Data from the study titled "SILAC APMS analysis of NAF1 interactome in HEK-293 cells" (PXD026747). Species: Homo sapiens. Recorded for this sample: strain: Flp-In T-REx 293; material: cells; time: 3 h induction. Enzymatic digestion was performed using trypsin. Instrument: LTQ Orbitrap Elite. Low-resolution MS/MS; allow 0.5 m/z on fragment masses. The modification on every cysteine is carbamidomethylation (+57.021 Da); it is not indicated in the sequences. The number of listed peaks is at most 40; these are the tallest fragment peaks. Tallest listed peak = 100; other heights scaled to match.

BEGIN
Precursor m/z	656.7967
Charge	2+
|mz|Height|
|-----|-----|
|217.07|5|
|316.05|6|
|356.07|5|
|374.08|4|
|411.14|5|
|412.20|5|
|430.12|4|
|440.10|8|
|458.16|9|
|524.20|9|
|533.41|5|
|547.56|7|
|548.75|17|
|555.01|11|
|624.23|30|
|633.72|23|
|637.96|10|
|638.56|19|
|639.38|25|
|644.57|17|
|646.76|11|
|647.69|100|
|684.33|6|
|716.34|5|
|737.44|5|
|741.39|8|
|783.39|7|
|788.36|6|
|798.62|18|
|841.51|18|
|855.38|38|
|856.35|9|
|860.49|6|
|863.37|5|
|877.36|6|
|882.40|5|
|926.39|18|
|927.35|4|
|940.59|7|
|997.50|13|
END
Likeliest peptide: SEVAAGGGSWDDR(+6.02)
Confidence: 99%
Also possible: nothing close
Chemical formula: C47[13C]6H79N17O22 | Monoisotopic mass: 1311.5787 Da | Bonds covered: 8 of 12 | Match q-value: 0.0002 | Protein match: Microtubule-associated protein 1S (MAP1S, Q66K74) | Measured neutral mass: 1311.579 Da | Order not fixed by the main ion series: S1-E2, D11-R13
What each peak is:
y3: 411.14
y5: 684.33
y6: 741.39
y8: 855.38
y9: 926.39
y10: 997.50
y11++: 548.75
b2: 217.07
b3: 316.05
b5: 458.16
b9: 716.34
b5-H2O: 440.10
p-H2O++: 647.69
y8 isotope: 856.35
y9 isotope: 927.35